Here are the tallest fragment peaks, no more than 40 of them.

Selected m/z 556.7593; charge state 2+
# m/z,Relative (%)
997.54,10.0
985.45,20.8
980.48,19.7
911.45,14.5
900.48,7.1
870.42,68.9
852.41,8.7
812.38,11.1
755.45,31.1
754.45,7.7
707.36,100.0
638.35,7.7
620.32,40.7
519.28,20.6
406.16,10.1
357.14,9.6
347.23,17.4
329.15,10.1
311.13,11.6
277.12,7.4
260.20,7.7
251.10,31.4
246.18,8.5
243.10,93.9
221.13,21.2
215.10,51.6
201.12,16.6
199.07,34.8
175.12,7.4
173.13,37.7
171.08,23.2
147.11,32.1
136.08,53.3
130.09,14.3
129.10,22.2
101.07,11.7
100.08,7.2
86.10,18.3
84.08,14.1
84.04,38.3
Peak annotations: y1 (147.11) | y2 (246.18) | y3 (347.23) | y5 (519.28) | y6 (620.32) | y7 (707.36) | y8 (870.42) | y9 (985.45) | b2 (243.10) | b3 (406.16) | y1-H2O (129.10) | y1-NH3 (130.09) | y8-H2O (852.41) | a1 (100.08) | a2 (215.10) | internal-TV-CO (173.13) | internal-TV (201.12) | internal-YS (251.10) | Imm-K-NH3 (84.08) | Imm-Y (136.08)
Candidates:
1. (+26)-TDYSTGDTVK 80%
2. anything else 20%

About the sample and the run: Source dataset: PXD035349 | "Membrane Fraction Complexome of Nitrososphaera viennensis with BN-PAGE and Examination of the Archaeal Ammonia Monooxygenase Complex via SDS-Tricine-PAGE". Species: Nitrososphaera viennensis EN76. Recorded for this sample: strain: EN76; material: membrane fraction; medium: freshwater medium with ammonium chloride and pyruvate; setting: continuous bioreactor culture; extract: n-dodecyl-beta-D-maltoside solubilised membrane proteins, gel bands. The digesting enzyme was trypsin. Instrument: Q Exactive HF. Processing: isotope clusters collapsed and converted to charge 1; other peaks left as measured.